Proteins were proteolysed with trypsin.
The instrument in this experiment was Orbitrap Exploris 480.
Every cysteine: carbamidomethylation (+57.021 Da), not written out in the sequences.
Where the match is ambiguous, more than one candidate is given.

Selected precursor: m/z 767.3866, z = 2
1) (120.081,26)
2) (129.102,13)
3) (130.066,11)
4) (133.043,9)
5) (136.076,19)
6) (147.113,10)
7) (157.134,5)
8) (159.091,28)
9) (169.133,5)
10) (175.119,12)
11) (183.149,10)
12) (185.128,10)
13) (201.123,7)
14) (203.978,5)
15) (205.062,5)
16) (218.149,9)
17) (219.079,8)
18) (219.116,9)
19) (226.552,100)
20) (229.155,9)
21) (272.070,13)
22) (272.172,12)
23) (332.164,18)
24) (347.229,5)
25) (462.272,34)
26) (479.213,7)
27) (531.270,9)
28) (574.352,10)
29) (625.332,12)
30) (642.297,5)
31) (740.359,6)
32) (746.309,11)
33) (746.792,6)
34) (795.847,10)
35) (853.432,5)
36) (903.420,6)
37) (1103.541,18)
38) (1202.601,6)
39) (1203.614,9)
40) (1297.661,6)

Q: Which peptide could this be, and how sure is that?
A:
- IAM[+15.9949]VSYEVYPFAK - 99%

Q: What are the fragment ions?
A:
120.081,immonium F
129.102,y1-H2O
136.076,immonium Y
147.113,y1
157.134,a2
185.128,b2
201.123,y2-NH3
218.149,y2
332.164,b3
462.272,y4
479.213,int. VSYE
625.332,y5
1103.541,y9
1202.601,y10
1203.614,y10+i

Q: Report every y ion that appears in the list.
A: y1, y2, y4, y5, y9 and y10.

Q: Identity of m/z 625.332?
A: You are looking at y5 at m/z 625.332, which corresponds to the last 5 residues (YPFAK), charge 1+.

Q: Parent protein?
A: Glycogen synthase (glgA, A0ABX5QPQ4), residues 3 to 15.